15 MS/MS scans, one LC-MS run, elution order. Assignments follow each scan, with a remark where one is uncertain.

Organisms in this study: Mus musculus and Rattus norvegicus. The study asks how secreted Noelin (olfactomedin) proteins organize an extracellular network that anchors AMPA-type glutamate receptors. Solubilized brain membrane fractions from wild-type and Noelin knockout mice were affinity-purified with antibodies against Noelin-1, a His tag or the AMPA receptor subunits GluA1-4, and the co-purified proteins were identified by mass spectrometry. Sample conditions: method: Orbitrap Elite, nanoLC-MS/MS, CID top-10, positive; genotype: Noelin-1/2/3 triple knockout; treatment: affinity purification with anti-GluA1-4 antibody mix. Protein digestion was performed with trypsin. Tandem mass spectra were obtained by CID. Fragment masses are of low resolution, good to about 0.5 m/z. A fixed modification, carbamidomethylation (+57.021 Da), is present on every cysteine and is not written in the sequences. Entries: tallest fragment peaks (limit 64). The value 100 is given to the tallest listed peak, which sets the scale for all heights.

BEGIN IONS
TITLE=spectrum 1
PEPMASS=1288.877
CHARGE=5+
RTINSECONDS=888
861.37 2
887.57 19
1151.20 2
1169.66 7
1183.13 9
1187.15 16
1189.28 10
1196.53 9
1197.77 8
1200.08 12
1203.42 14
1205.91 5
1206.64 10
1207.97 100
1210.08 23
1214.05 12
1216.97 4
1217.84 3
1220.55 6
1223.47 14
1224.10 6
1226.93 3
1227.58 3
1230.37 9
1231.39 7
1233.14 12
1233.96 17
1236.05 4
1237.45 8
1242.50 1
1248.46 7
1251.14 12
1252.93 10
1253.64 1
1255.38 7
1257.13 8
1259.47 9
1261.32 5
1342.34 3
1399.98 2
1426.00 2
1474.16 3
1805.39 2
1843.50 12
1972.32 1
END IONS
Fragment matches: nothing assigned
Sequence: unidentified

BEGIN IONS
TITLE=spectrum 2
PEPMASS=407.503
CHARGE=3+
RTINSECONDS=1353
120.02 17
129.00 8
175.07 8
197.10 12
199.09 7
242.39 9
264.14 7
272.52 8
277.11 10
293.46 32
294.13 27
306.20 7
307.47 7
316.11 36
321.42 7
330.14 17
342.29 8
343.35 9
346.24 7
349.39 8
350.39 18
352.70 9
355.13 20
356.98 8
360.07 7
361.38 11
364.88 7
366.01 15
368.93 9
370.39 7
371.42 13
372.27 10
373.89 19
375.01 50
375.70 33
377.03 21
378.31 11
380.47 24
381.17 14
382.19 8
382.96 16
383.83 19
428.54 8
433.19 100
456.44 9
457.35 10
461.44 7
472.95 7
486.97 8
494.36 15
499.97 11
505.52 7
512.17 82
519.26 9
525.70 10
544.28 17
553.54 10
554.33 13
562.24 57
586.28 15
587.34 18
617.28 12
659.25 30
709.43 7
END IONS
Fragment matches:
433.19  y4
562.24  y5 +E
709.43  y6 +F
355.13  y6++
381.17  b3 +NHE
512.17  b4 +M
659.25  b5 +F
330.14  b5++
129.00  y1-H2O
346.24  y6-H2O++
120.02  imm. F
Sequence: NHEMFEGNDK
Est. probability: 0.99

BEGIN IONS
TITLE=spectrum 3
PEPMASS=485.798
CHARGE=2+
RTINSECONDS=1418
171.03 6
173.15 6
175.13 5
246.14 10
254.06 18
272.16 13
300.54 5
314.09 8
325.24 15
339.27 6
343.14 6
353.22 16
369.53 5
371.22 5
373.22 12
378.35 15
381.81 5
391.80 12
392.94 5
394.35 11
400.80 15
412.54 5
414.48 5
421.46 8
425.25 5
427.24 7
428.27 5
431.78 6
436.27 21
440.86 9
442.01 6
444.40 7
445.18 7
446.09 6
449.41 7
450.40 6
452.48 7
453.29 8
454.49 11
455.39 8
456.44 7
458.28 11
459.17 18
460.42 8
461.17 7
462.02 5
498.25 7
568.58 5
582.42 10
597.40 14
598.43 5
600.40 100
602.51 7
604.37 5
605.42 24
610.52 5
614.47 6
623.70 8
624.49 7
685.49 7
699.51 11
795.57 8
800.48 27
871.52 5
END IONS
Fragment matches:
600.40  y5
699.51  y6 +V
800.48  y7 +T
400.80  y7++
871.52  y8 +A
436.27  y8++
171.03  b2 +VA
272.16  b3 +T
371.22  b4 +V
373.22  y3-NH3
582.42  y5-H2O
254.06  b3-H2O
353.22  b4-H2O
Sequence: VATVPIKDK
Est. probability: 0.80
Not ruled out: another sequence or form (0.20)

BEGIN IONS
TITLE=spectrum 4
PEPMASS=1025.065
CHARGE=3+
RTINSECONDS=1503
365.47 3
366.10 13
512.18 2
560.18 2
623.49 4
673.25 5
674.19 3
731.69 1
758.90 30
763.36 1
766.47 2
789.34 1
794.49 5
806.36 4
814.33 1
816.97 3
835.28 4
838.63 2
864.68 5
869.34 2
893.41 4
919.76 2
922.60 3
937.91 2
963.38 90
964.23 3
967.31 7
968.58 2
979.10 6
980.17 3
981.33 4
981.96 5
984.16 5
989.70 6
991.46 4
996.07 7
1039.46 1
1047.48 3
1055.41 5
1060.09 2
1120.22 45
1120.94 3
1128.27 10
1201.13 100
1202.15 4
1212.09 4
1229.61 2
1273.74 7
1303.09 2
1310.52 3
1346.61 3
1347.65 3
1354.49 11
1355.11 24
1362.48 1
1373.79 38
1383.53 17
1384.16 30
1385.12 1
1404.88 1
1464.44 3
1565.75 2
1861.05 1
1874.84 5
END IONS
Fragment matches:
963.38  y8
1310.52  y11 +EAM[+15.9949]
806.36  y13++ +DW
991.46  b8
1347.65  b12
673.25  y5-NH3
937.91  b16-H2O++
964.23  y8 iso1
Sequence: EEEDEETEDAGLDDWEAM[+15.9949]ASDEEREK
Est. probability: 0.60
Not ruled out: another sequence or form (0.40)

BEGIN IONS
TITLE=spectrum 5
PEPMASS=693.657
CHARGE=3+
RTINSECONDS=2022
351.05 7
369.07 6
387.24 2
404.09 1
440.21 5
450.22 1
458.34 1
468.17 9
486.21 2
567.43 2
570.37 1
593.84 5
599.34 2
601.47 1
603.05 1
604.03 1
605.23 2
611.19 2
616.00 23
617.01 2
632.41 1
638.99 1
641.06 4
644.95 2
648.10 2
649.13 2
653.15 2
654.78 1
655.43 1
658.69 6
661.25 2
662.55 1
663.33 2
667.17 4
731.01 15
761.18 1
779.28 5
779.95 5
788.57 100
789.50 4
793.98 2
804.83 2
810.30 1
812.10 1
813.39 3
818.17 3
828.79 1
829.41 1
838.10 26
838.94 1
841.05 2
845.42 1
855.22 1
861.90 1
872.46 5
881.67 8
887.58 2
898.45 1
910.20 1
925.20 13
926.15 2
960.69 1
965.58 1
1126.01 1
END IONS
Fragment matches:
616.00  y11++
731.01  y13++ +TE
838.10  y15++ +VD
881.67  y16++ +S
925.20  y17++ +S
872.46  y16-H2O++
387.24  b4-H2O
788.57  y14++ or b15++
Sequence: ETSSVDTEPGLEDSKEEVK
Est. probability: 0.90

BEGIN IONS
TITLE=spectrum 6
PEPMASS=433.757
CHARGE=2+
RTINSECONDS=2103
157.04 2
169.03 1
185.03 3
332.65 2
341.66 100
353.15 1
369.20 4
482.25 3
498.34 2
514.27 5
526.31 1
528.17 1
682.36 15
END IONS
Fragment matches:
514.27  y4
682.36  y6 +PA
341.66  y6++
185.03  b2 +AL
353.15  b4 +PA
Sequence: ALPAPIER
Est. probability: 0.65
Not ruled out: PSSILPPR (0.05); another sequence or form (0.30)
More than one peptide fits the precursor and some of the fragments.

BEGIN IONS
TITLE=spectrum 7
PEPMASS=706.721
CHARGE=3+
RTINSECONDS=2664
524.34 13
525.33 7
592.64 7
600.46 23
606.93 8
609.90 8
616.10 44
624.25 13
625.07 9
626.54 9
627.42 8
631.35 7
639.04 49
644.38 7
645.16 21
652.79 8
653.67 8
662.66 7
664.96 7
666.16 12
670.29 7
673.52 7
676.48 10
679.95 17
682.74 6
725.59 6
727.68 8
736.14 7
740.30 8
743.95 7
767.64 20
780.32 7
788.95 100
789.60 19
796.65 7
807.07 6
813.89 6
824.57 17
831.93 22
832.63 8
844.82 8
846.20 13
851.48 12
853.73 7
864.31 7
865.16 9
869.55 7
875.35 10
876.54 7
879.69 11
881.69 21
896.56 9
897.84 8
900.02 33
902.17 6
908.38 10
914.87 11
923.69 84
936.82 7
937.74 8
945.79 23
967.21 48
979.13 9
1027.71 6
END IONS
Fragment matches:
626.54  y6
725.59  y7 +V
796.65  y8 +A
788.95  y16++
824.57  y17++ +A
875.35  y18++ +T
923.69  y19++ +P
616.10  y19+++
967.21  y20++ +S
645.16  y20+++
524.34  b6-H2O
879.69  b19-H2O++
Sequence: GQSPTAPGPTKDQGAVLLGPVK
Est. probability: 0.98

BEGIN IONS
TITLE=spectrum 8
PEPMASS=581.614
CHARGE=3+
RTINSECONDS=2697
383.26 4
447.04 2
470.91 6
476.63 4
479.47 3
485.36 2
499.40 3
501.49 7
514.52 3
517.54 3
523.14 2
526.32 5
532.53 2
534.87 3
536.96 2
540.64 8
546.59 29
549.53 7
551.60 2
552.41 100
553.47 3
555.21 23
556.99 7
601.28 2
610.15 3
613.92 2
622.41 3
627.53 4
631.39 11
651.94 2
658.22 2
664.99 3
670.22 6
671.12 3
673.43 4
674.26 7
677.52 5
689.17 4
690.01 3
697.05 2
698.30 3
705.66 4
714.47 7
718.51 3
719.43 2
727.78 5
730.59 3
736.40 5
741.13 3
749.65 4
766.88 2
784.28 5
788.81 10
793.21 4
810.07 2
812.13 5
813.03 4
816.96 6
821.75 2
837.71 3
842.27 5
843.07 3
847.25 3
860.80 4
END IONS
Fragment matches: nothing assigned
Sequence: unknown

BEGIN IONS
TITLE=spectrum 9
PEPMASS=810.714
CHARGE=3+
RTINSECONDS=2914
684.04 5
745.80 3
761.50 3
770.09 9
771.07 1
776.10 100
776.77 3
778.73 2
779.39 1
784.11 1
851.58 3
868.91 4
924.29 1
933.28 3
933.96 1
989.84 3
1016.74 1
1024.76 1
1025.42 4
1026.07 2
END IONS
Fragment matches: nothing assigned
Sequence: no reliable match

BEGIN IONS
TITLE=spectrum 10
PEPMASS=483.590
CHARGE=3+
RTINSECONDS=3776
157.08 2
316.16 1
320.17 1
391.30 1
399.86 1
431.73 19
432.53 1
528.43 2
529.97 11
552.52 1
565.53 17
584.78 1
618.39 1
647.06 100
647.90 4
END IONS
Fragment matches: nothing assigned
Sequence: no confident match

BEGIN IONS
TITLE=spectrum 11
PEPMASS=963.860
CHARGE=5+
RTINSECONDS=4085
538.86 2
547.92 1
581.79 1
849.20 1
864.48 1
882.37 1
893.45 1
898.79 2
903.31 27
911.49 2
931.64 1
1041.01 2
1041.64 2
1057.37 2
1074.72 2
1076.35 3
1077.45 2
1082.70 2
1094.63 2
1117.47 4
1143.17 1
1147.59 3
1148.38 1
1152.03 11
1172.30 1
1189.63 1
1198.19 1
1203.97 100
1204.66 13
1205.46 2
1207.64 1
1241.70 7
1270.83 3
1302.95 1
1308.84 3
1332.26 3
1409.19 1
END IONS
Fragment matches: nothing assigned
Sequence: unknown

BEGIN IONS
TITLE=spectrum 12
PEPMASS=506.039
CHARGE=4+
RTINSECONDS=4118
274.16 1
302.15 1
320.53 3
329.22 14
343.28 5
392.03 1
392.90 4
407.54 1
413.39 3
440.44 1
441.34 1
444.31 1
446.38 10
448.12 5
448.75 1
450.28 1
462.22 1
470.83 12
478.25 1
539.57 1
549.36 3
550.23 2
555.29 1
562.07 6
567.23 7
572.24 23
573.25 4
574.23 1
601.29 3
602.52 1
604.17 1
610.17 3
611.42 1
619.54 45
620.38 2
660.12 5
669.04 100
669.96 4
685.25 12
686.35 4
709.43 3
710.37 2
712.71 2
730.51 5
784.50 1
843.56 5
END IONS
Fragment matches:
562.07  y10++
619.54  y11++ +D
413.39  y11+++
669.04  y12++ +V
446.38  y12+++
572.24  b5
685.25  b6 +I
392.90  b7++ +V
573.25  b5 iso1
686.35  b6 iso1
Sequence: DKVNDIVDQVITIGKHVK
Est. probability: 0.90

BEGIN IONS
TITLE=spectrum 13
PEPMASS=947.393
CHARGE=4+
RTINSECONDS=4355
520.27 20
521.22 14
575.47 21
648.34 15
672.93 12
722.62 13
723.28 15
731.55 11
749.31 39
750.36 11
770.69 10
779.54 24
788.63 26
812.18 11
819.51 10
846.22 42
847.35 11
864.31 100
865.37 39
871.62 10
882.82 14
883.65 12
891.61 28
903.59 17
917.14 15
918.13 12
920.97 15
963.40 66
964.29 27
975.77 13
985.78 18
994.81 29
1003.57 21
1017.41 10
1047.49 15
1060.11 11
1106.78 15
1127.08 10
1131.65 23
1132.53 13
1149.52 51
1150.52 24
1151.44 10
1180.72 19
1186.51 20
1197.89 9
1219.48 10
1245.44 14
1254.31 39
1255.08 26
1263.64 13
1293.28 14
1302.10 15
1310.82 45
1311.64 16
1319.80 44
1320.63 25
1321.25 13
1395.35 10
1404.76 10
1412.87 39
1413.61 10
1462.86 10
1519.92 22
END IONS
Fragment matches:
520.27  y4
648.34  y5 +Q
749.31  y6 +T
864.31  y7 +D
963.40  y8 +V
1149.52  y9 +W
575.47  y9++
891.61  y15++
1106.78  y19++
1186.51  y30+++
788.63  b13++
846.22  b14++ +D
903.59  b15++ +D
1003.57  b17++ +SI
1219.48  b21++
1319.80  b23++ +SL
1412.87  b24++ +W
1519.92  b26++ +VD
1310.82  b23-H2O++
1060.11  b18-H2O++ or y27+++
750.36  y6 iso1
865.37  y7 iso1
964.29  y8 iso1
1150.52  y9 iso1
Sequence: TETYDDYKDETTIDDSIMDADSLWVDTQDDDR
Est. probability: 0.99

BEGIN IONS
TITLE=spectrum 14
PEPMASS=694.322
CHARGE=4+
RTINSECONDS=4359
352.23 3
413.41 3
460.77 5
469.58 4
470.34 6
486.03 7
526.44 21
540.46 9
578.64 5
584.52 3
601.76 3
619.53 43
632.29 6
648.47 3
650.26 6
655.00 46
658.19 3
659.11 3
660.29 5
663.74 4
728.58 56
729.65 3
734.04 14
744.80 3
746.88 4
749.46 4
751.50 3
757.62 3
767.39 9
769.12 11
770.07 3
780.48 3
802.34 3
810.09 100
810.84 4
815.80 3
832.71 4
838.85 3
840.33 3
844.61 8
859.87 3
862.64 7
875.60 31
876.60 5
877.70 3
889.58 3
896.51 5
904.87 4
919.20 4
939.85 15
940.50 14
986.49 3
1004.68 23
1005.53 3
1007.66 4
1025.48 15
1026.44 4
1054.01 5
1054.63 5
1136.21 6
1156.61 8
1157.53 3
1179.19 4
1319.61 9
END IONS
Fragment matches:
470.34  y4
526.44  y9++
619.53  y10++ +W
655.00  y11++ +A
728.58  y12++ +F
810.09  y13++ +Y
540.46  y13+++
875.60  y14++ +M
939.85  y15++ +E
1004.68  y16++ +E
1054.01  y17++ +V
1179.19  y19++ +SY
767.39  b8
896.51  b9 +E
1025.48  b10 +E
1156.61  b11 +M
1319.61  b12 +Y
660.29  b12++
734.04  b13++ +F
749.46  b8-H2O
1026.44  b10 iso1
1157.53  b11 iso1
Sequence: SGVSSSYVEEMYFAWLENPQSVHK
Est. probability: 0.99

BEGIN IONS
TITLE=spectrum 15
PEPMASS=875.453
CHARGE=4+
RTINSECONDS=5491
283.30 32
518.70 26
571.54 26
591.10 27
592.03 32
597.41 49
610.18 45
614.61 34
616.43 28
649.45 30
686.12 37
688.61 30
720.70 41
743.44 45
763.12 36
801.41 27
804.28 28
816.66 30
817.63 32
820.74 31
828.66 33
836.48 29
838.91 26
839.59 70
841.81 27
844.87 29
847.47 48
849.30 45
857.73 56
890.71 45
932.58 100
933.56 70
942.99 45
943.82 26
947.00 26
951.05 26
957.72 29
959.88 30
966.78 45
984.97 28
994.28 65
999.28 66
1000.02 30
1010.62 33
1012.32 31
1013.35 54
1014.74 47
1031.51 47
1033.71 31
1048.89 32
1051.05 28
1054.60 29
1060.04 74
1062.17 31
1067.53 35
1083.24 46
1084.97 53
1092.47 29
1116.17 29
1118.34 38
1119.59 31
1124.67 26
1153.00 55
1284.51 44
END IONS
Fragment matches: nothing assigned
Sequence: no peptide assigned